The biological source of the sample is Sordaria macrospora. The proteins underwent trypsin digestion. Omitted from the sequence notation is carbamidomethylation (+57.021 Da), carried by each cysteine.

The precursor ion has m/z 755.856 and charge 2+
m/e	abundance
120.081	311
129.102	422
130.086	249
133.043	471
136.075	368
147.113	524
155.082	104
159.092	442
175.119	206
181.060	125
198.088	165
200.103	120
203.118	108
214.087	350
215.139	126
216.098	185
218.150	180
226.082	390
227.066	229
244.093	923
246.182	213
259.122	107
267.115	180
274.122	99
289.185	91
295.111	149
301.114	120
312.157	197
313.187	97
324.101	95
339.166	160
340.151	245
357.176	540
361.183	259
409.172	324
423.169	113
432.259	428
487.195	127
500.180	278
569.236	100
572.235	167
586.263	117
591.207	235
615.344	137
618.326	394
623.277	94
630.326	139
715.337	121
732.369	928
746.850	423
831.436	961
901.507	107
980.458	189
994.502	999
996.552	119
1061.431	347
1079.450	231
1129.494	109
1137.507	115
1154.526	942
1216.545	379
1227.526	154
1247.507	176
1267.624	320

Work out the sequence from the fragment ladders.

A neutral mass of 1509.697 Da follows from the precursor at m/z 755.856 with charge 2+.

We read the y series from the C-terminus, starting from water plus a proton (19.018):
y1 147.113: +128.095 = K
y2 246.182: +99.069 = V
y3 432.259: +186.077 = W
y? 618.326: +186.067 = perhaps W, or A + D, or E + G (order unknown)
y? 732.369: +114.043 = N
y? 831.436: +99.067 = V
y? 994.502: +163.066 = Y
y? 1154.526: +160.024 = C(+57.02)
y? 1267.624: +113.098 = L/I
Step from the last y ion to MH+: 243.08 = perhaps D + Q, or E + N (order unknown)

Reading the b ions from the N-terminus, with a proton (1.007) as the start:
b2 244.093: +243.086 = perhaps D + Q, or E + N, or G + W (order unknown)
b3 357.176: +113.083 = L/I
b? 1079.450: +722.274 = unidentified residues
Last b -> MH+ - H2O (whole peptide): 413.24 = unidentified residues

Result: [243.086 Da]LCYVN[186.067 Da]WVK, incomplete where a mass is shown. Leu and Ile weigh the same, so both are written L.

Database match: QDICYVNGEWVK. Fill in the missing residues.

The gap of 243.086 is QD, calculated 243.086.
The gap of 186.067 is GE, calculated 186.064.
Its calculated mass is 1509.692 Da, and the precursor gives 1509.697.

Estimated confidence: 0.99
Assignments:
129.102 → y1-H2O
130.086 → y1-NH3
133.043 → imm C(cam)
136.075 → imm Y
147.113 → y1
159.092 → imm W
216.098 → a2
226.082 → b2-H2O
227.066 → b2-NH3
244.093 → b2
246.182 → y2
274.122 → int. IC
301.114 → int. NGE
324.101 → int. CY
339.166 → b3-H2O
340.151 → b3-NH3
357.176 → b3
423.169 → int. CYV
432.259 → y3
487.195 → int. NGEW
500.180 → b4-NH3
618.326 → y5
715.337 → y6-NH3
732.369 → y6
746.850 → p-H2O++
831.436 → y7
994.502 → y8
1061.431 → b9-H2O
1079.450 → b9
1137.507 → y9-NH3
1154.526 → y9
1247.507 → b10-H2O
1267.624 → y10